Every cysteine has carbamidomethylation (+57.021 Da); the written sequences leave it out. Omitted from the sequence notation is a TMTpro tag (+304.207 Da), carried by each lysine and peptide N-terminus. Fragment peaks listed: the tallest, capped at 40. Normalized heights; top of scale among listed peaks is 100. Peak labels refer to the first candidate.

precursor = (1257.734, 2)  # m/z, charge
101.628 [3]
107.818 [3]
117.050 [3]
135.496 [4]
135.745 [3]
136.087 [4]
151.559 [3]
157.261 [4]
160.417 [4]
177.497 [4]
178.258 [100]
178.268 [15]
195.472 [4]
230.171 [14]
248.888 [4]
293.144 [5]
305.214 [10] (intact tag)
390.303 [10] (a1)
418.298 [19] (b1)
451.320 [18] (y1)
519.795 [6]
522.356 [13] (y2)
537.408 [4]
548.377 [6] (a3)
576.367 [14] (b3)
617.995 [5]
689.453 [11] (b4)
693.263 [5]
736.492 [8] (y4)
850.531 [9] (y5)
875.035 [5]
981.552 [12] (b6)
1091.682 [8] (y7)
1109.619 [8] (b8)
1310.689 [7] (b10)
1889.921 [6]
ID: IGTIYEGASNIQLNTIAK (confidence 0.99)
Share of listed intensity explained: 42% | Protein match: Short/branched chain specific acyl-CoA dehydrogenase, mitochondrial (Acadsb, Q9DBL1) | Residues: 409-426 | Neutral mass: 2513.453 Da

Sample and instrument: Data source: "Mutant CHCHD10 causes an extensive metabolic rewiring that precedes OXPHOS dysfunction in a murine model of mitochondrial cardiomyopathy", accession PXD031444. Species of origin: Mus musculus. The study asks how mutant CHCHD10 drives metabolic rewiring and the mitochondrial integrated stress response in the heart before bioenergetic failure. Heart tissue from CHCHD10 knock-in mutant mice and wild-type controls was profiled by proteomics. Sample conditions: material: heart. The peptides come from proteins digested with trypsin. Fragmentation by HCD; spectra measured on Orbitrap Fusion Lumos.